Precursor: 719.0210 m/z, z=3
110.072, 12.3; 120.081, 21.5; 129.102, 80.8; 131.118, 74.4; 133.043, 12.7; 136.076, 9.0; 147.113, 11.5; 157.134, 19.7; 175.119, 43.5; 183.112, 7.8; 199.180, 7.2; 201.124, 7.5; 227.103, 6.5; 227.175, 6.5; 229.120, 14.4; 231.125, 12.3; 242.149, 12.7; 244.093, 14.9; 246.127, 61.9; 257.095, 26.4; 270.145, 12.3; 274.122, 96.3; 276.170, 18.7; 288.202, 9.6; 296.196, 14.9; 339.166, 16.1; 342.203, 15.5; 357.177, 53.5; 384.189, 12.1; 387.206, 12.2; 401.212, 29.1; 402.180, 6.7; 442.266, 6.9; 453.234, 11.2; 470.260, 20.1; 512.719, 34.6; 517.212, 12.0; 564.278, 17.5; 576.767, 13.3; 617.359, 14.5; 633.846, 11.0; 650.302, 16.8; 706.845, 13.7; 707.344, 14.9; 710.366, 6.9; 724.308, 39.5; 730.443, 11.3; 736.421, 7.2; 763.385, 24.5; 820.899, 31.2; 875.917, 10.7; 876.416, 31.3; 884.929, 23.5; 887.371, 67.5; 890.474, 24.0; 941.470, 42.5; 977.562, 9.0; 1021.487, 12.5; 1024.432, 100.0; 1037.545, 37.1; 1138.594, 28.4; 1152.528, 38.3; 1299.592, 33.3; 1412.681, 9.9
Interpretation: LC(cam)LQDLLFKHYC(cam)YPER
Assignment confidence: near certain, 99%
Formula: C98H147N25O26S2; Monoisotopic mass: 2154.0391 Da; Error: +1.0 ppm; Bond coverage: 14 of 15; Precursor neutral mass: 2154.041 Da
Peaks accounted for: y1 at 175.12 | y3 at 401.21 | y4 at 564.28 | y5 at 724.31 | y6 at 887.37 | y7 at 1024.43 | y7^2+ at 512.72 | y8 at 1152.53 | y8^2+ at 576.77 | y9 at 1299.59 | y9^2+ at 650.30 | y10 at 1412.68 | y10^2+ at 706.85 | y11^2+ at 763.39 | y12^2+ at 820.90 | y13^2+ at 884.93 | y14^2+ at 941.47 | y15^2+ at 1021.49 | b2 at 274.12 | b3 at 387.21 | y3-17 at 384.19 | y13-18^2+ at 875.92 | y13-17^2+ at 876.42 | a2 at 246.13 | internal LL-28 at 199.18 | internal DL-28 at 201.12 | internal PE at 227.10 | internal LL at 227.18 | internal DL at 229.12 | internal LQ at 242.15 | internal QD at 244.09 | internal FK at 276.17 | internal DLL at 342.20 | internal LQD at 357.18 | internal C(cam)LQ at 402.18 | internal LQDL at 470.26 | Imm-H at 110.07 | Imm-F at 120.08 | Imm-C(cam) at 133.04 | Imm-Y at 136.08 | y10^2+ 13C at 707.34

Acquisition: Sample details: run type: standard. Spectra were acquired by HCD fragmentation. Source: synthetic peptides.